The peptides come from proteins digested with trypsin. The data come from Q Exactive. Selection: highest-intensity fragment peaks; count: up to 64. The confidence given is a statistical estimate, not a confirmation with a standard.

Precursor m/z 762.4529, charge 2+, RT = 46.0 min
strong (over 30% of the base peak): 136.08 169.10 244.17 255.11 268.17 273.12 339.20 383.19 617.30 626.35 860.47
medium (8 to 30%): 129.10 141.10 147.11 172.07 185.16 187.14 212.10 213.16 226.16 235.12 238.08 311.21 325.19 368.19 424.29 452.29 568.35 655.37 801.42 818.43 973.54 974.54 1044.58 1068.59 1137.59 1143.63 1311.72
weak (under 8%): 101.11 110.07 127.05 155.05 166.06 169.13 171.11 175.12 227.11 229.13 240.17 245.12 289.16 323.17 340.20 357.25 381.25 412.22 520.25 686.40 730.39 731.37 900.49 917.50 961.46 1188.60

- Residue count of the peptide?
  Number of residues: 15.

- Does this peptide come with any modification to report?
  The answer is no.

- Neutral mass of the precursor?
  Neutral mass = 2 × (m/z − 1.00728) = 1522.891 Da.

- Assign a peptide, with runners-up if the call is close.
  IVPAVAIPHPLGDPK
P(correct): 0.99

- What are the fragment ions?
  244.17: y2; 860.47: y8; 339.20: int. PAVA; 617.30: int. PHPLGD; 626.35: y6; 268.17: int. VPA; 383.19: int. PLGD; 185.16: a2; 129.10: y1-H2O; 226.16: y2-H2O; 147.11: y1; 452.29: int. PAVAI; 1044.58: y10; 1311.72: y13; 1143.63: y11; 213.16: b2; 973.54: y9; 110.07: immonium H; 381.25: b4; 101.11: immonium K
Further peaks fit a co-eluting peptide: GNTIYGVYSPNLPK, 2+, precursor 761.90. Ions: 172.07: b2; 273.12: b3; 357.25: y3; 568.35: y5; 655.37: y6; 974.54: y9; 1137.59: y10